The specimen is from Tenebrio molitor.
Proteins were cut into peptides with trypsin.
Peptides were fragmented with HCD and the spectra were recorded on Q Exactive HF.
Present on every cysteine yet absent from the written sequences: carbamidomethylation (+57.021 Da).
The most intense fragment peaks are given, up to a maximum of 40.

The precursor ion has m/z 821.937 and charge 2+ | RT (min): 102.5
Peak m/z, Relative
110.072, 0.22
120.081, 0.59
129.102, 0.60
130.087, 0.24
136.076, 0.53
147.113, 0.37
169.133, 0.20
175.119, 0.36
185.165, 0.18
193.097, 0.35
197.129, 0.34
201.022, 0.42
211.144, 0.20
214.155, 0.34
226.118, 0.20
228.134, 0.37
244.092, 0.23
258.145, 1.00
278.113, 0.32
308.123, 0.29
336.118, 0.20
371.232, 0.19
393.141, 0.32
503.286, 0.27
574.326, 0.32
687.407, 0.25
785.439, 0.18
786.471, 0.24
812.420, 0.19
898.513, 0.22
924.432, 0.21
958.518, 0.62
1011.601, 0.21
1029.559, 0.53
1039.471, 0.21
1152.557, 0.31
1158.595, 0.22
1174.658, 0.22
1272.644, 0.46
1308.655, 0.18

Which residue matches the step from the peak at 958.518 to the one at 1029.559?
The gap equals 71.041 and corresponds to alanine (A), which has a residue mass of 71.037.

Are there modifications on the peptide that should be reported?
No, none to report.

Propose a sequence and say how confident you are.
SGLINEAGDVLADQIK
Estimated confidence: almost certain
Other possibilities: none in contention

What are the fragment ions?
129.10 y1-H2O
130.09 y1-NH3
147.11 y1
244.09 internal AGD
258.15 b3
371.23 b4
503.29 y4
574.33 y5
687.41 y6
786.47 y7
958.52 y9
1029.56 y10
1158.60 y11
1272.64 y12

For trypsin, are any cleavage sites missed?
None present.

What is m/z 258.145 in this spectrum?
The ion b3 accounts for m/z 258.145: the first 3 residues (SGL), charge 1+.

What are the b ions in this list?
b3 and b4.

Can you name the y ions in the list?
y1, y4, y5, y6, y7, y9, y10, y11 and y12.